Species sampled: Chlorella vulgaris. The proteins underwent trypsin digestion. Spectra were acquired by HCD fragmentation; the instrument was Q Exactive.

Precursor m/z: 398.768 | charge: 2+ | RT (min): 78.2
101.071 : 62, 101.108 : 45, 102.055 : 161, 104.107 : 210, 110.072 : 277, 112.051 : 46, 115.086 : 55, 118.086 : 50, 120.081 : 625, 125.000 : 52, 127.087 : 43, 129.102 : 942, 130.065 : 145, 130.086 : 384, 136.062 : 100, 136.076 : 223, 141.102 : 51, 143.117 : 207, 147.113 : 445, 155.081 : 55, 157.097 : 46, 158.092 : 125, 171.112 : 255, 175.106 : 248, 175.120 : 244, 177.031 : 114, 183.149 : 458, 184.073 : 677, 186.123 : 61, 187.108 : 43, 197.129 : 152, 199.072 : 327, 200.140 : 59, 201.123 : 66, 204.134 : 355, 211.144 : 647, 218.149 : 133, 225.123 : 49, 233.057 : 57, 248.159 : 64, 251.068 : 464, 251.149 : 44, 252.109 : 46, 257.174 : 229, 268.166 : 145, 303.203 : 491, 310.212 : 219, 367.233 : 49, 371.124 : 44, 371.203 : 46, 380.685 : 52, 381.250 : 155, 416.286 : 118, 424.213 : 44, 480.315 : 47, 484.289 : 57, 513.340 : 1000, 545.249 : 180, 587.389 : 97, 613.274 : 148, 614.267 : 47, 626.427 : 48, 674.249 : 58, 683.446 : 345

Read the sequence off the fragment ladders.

Precursor m/z 398.768 at 2+ works out to 795.521 Da neutral mass.

From a start of water plus a proton (19.018), the y ions read from the C-terminal end:
y1 147.113: +128.095 = K
y2 204.134: +57.021 = G
y3 303.203: +99.069 = V
y4 416.286: +113.083 = L/I
y5 513.340: +97.054 = P
y6 626.427: +113.087 = L/I
y7 683.446: +57.019 = G
From the final y ion to the full peptide (MH+): 113.08 = L/I

Reading from the N-terminal end, the b series starts at a proton (1.007):
b2 171.112: +170.105 = a gap that could be A + V, or G + L/I
b4 381.250: +210.138 = a gap that could be L/I + P

So the match is LGLPLVGK, and its mass works out to 795.522 Da. These steps cannot tell L from I.

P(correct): 99%
Peaks accounted for: 101.108: immonium K; 129.102: y(1)-H2O; 130.086: y(1)-NH3; 143.117: a(2); 147.113: y(1); 171.112: b(2); 186.123: y(2)-H2O; 187.108: y(2)-NH3; 204.134: y(2); 257.174: y(5)^2; 268.166: internal GLP; 303.203: y(3); 310.212: internal PLV; 367.233: internal PLVG; 381.250: b(4); 416.286: y(4); 513.340: y(5); 626.427: y(6); 683.446: y(7)